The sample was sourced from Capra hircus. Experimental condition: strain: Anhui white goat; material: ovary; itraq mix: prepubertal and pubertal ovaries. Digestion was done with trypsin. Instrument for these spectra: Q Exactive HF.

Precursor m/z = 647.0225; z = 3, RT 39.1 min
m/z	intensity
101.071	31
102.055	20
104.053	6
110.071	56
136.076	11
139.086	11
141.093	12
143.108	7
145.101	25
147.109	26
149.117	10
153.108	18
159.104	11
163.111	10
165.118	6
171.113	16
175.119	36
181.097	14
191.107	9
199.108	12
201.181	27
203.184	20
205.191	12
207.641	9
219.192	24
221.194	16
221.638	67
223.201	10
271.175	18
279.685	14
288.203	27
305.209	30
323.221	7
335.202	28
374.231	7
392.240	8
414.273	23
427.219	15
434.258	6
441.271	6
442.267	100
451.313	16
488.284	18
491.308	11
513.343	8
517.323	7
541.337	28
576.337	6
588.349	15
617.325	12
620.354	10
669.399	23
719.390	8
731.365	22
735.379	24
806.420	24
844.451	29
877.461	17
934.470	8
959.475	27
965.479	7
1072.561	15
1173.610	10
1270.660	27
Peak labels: 175.12 y(1)+ +R, 288.20 y(2)+ +L, 488.28 y(4)+ +AE, 617.33 y(5)+ +E, 731.37 y(6)+ +N, 844.45 y(7)+ +L, 959.48 y(8)+ +D, 1072.56 y(9)+ +L, 1173.61 y(10)+ +T, 1270.66 y(11)+ +P, 442.27 b(1)+ +[+304.2054]-H, 221.64 b(1)++, 541.34 b(2)+ +V, 271.18 b(2)++, 669.40 b(3)+ +Q, 335.20 b(3)++, 434.26 b(5)++ +PT, 414.27 a(1)+, 513.34 a(2)+, 171.11 int. PT-CO, 181.10 int. PT-H2O, 199.11 int. PT, 427.22 int. PTLD, 101.07 immonium Q, 102.06 immonium E, 110.07 immonium H
Possible sequences:
  [+304.2054]-HVQPTLDLNEAELR, probability 99%
Modified residues: an iTRAQ 8-plex tag on the N-terminus | Elemental formula: C77[13C]7H139N24[15N]O27 | Monoisotopic mass: 1938.0477 Da | Mass error: -1.1 ppm | Bond coverage: 12 of 13 | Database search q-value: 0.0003 | Neutral mass: 1938.046 Da | Order not fixed by the main ion series: A11-E12
Probable co-eluting peptide: [+304.2054]-SVEDAQEASMALTQR, charge 3, m/z 647.33; its peaks: 588.35 y(5)+, 620.35 b(3)+, 719.39 y(6)+, 735.38 b(4)+, 806.42 b(5)+, 877.46 y(8)+, 934.47 b(6)+